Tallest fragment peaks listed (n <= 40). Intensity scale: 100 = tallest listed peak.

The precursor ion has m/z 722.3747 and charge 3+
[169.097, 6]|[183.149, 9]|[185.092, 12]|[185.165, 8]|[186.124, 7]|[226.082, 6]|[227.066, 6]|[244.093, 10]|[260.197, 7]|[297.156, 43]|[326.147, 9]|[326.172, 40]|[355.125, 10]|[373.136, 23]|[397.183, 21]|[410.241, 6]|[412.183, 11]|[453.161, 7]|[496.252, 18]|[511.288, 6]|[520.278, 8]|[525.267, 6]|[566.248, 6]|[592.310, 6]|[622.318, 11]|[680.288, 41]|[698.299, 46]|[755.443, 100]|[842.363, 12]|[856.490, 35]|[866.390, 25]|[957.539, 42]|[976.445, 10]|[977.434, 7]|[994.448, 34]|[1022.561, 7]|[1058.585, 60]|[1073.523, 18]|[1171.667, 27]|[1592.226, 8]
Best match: QDEPIDPAQITTTPNNAVLK (prob. 99%)
Molecular formula: C93H153N25O34; Theoretical neutral mass: 2164.1012 Da; Bond coverage: 10 of 19; Stretches of unproven order: Q1-D2, P4-D6, P7-A8, P14-V18, L19-K20
Fragment assignments: 260.197 y2 +LK; 755.443 y7; 856.490 y8 +T; 957.539 y9 +T; 1058.585 y10 +T; 1171.667 y11 +I; 244.093 b2 +QD; 373.136 b3 +E; 698.299 b6 +PID; 866.390 b8 +PA; 994.448 b9 +Q; 226.082 b2-H2O; 227.066 b2-NH3; 355.125 b3-H2O; 453.161 b4-NH3; 566.248 b5-NH3; 680.288 b6-H2O; 976.445 b9-H2O; 169.097 internal PA; 297.156 internal PAQ; 326.147 internal PNN; 326.172 internal PID; 397.183 internal PNNA; 410.241 internal PAQI; 412.183 internal DPAQ; 496.252 internal PNNAV; 511.288 internal PAQIT; 622.318 internal PIDPAQ

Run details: Species sampled: Schistosoma mansoni. The digesting enzyme was trypsin.